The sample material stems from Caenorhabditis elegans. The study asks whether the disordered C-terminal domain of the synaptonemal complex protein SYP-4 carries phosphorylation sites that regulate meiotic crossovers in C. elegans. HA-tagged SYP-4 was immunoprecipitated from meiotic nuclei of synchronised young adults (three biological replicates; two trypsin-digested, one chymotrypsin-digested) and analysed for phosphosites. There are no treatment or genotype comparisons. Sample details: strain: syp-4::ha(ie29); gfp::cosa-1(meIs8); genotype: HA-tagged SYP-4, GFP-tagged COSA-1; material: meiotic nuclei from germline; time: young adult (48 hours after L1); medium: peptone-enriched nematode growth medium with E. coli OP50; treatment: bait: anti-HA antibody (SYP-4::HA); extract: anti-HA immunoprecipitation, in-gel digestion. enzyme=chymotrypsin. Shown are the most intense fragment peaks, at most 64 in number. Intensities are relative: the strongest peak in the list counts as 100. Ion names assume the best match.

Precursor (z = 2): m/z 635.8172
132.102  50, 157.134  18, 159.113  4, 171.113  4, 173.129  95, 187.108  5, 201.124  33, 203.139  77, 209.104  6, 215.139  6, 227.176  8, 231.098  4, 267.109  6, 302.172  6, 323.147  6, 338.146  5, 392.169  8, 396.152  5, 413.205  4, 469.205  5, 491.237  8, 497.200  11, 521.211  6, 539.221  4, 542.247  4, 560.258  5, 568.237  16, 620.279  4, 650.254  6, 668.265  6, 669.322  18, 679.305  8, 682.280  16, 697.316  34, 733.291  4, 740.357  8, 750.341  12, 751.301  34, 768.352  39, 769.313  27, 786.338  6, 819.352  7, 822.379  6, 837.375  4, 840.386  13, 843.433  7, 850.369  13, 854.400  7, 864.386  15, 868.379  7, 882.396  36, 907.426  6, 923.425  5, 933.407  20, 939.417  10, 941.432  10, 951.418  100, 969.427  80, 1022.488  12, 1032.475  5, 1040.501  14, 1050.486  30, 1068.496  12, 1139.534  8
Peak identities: y1 +L = 132.10, y2 +A = 203.14, b2 +SL = 201.12, b3 +T = 302.17, b5 +EE = 560.26, b6 +H = 697.32, b7 +A = 768.35, b8 +N = 882.40, b9 +S = 969.43, b10 +V = 1068.50, b11 +A = 1139.53, b4-18 = 413.21, b5-18 = 542.25, b6-18 = 679.31, b7-18 = 750.34, b8-18 = 864.39, b9-18 = 951.42, b10-18 = 1050.49, a2 = 173.13, a6 = 669.32, a7 = 740.36, a8 = 854.40, a9 = 941.43, a10 = 1040.50, SV-28 internal = 159.11, VA internal = 171.11, SV internal = 187.11, HA internal = 209.10, LT internal = 215.14, TE internal = 231.10, EH internal = 267.11, HAN internal = 323.15, EHA internal = 338.15, EEH internal = 396.15, TEEH internal = 497.20
Candidate sequences:
1) SLTEEHANSVAL	99%
Monoisotopic mass: 1269.6201 Da | Cleavages seen: 9 of 11 | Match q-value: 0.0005 | Species: Caenorhabditis elegans | Termini: one end was not made by the enzyme | Order not fixed by the main ion series: S1-L2